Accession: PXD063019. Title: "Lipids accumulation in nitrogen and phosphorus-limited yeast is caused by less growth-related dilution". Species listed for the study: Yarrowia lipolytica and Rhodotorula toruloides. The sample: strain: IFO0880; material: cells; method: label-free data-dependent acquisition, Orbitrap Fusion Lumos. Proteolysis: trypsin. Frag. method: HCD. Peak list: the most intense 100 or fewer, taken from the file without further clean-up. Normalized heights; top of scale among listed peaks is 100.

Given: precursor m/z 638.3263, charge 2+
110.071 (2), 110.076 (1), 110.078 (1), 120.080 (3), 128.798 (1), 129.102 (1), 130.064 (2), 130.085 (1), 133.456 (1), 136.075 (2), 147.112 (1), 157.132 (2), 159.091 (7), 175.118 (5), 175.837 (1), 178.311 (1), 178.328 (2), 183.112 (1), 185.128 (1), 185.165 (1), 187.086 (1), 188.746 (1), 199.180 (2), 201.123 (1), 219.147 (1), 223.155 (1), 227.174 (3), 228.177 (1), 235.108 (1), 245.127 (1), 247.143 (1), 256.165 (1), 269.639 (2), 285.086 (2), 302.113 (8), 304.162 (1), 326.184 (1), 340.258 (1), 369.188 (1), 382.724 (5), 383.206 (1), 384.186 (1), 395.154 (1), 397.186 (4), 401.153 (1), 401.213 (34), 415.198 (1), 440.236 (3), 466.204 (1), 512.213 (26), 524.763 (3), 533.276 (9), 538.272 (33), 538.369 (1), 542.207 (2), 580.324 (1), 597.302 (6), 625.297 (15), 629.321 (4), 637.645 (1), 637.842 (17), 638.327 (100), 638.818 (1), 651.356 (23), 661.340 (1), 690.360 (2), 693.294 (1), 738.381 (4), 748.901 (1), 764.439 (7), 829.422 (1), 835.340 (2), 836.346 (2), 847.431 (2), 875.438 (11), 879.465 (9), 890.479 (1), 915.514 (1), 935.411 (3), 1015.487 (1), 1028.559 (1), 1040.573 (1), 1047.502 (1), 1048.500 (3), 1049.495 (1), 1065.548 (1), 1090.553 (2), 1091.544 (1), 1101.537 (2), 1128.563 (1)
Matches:
  (pyro)-QVWDIIHPER (0.99)
Modifications: cyclisation to pyroglutamate on the N-terminus | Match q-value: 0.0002 | Observed mass: 1274.638 Da | Residues the ladder does not order: Q1-V2
Marked peaks: imm. H 110.071, imm. W 159.091, y1 175.118, a2 183.112, II-CO internal 199.180, II internal 227.174, II internal isotope 228.177, WD internal 302.113, y2 304.162, y5 2+ 326.184, a3 369.188, y6 2+ 382.724, y3-H2O 383.206, y3-NH3 384.186, b3 397.186, y3 401.213, WDI internal 415.198, y7 2+ 440.236, b4 512.213, y8-NH3 2+ 524.763, y8 2+ 533.276, y4 538.272, a5 597.302, b5 625.297, precursor-H2O 2+ 629.321, precursor 2+ 638.327, y5 651.356, b6 738.381, y6 764.439, b7 875.438, y7 879.465, y8 1065.548, b9 1101.537